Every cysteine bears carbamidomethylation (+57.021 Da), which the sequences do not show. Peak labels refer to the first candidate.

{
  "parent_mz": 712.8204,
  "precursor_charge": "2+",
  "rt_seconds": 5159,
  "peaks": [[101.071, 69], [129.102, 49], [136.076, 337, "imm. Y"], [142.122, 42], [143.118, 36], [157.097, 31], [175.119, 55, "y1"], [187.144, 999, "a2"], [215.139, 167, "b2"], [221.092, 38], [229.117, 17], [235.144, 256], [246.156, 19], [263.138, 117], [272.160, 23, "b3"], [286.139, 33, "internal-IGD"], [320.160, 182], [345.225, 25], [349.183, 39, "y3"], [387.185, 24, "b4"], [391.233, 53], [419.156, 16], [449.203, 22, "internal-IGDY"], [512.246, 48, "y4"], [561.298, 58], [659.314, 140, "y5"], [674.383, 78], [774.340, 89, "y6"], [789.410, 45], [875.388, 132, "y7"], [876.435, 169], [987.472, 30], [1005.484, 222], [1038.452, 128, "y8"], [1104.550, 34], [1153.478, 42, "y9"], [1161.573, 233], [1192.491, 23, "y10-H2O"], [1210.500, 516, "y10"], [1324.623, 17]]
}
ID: TIGDYTDFYSSR [99%]
Molecular formula: C63H89N15O23
Intensity explained: 61%
Backbone bonds with an ion: 9 of 11
From protein: Fumarylacetoacetase (FAH, P16930)
Measured neutral mass: 1423.626 Da
Stretches of unproven order: T1-I2

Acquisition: The sample derives from Homo sapiens. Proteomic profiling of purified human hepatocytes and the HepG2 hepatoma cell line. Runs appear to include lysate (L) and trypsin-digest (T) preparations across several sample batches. Sample conditions: method: Q Exactive, LC-MS/MS. The data were collected using HCD fragmentation.